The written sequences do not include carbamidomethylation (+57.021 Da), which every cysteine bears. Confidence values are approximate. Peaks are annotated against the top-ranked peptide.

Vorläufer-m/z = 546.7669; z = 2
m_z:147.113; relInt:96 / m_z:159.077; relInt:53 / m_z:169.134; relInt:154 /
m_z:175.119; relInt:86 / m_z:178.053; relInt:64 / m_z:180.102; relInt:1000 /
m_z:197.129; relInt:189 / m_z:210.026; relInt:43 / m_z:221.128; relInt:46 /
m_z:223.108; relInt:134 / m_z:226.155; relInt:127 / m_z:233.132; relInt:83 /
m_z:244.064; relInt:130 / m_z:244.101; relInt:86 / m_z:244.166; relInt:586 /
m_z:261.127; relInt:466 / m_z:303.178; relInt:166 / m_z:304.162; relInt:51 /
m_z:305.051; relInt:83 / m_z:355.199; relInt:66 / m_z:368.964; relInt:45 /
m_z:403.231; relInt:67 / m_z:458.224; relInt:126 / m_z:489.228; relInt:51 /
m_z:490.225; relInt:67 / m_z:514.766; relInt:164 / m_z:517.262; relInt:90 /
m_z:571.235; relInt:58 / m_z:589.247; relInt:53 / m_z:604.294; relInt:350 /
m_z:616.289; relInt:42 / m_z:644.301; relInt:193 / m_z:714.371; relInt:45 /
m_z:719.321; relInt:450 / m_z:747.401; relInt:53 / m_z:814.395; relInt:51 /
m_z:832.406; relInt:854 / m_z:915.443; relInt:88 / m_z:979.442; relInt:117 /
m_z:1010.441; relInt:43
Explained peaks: y1 at 147.11, b2-CH4SO at 197.13, y2-H2O at 226.16, a2 at 233.13, y2 at 244.17, b2 at 261.13, y3-H2O at 355.20, y9-CH4SO++ at 458.22, y9++ at 490.23, parent-CH4SO++ at 514.77, y5 at 517.26, y6 at 604.29, y7 at 719.32, y8-H2O at 814.40, y8 at 832.41, y9-CH4SO at 915.44, y9 at 979.44
Call: LM[+15.9949]LDSGSEPK (confidence 99%)
Molecular formula: C45H77N11O18S
Calculated mass: 1091.5169 Da
Mass error: +2.2 ppm
Explained intensity: 59%
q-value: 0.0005
Neutral mass: 1091.519 Da
Order not shown by the fragments: G6-E8

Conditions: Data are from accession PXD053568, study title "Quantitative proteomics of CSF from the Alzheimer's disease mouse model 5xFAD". Organism of origin: Mus musculus. Sample conditions: material: cerebrospinal fluid. Digested with trypsin. Data were collected with HCD fragmentation on Q Exactive HF.